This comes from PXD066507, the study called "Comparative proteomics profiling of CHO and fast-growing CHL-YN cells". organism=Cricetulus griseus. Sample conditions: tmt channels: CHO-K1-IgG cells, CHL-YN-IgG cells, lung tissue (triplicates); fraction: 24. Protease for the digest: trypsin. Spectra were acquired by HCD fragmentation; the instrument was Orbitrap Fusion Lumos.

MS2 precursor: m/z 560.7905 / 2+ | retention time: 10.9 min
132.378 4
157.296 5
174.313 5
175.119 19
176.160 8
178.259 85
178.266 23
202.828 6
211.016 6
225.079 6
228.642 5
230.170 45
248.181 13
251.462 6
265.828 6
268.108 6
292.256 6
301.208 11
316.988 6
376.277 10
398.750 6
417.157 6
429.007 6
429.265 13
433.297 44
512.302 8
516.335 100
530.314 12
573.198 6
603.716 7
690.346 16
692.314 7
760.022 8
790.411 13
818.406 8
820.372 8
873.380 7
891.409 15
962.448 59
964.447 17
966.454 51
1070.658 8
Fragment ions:
mz,ion
175.119,y_1
692.314,y_5
820.372,y_6
301.208,b_1
429.265,b_2
530.314,b_3
690.346,b_4
818.406,b_5
512.302,b_3-H2O
790.411,a_5
230.170,intact tag
Peptide: (tmt)-AQTC(cam)QQR (prob. 0.90)
Mods: a TMT 6/10/11-plex tag on the N-terminus and carbamidomethylation on C4
Formula: C41[13C]4H78N15[15N]O15S
Theoretical neutral mass: 1119.5658 Da
Explained intensity: 23%
Neutral mass: 1119.566 Da